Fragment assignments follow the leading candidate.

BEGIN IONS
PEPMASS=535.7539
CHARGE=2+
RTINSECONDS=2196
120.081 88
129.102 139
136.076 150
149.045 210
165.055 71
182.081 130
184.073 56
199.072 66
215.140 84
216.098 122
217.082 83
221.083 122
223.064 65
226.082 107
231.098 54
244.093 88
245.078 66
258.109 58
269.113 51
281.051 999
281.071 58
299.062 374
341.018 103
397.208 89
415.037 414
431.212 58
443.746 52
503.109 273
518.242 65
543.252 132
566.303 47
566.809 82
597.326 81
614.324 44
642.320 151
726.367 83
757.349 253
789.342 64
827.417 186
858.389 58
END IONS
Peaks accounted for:
imm(Y): 136.076
y(1): 182.081
a(2): 216.098
b(2)-H2O: 226.082
b(2): 244.093
y(2): 269.113
y(3): 397.208
y(5): 597.326
y(6): 726.367
y(7): 827.417
Suggested sequence: NETESLKSY - confident
Modifications: none
Molecular formula: C45H71N11O19
Explained intensity: 20%
Backbone bonds with an ion: 6 of 8
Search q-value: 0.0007
Protein match: Metastasis-associated protein MTA1 (MTA1, Q13330)
Location: 132-140
Organism: Homo sapiens
Order taken from the database: N1-E2, S5-L6

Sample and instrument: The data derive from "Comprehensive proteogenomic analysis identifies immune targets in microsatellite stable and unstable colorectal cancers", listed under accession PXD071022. Sample source (organism): Homo sapiens. The sample: material: primary tumor tissue (large intestine); clinical group: colorectal adenocarcinoma; extract: HLA class I peptides (W6/32 immunoprecipitation). Digestion enzyme: none used. The instrument used was Orbitrap Ascend.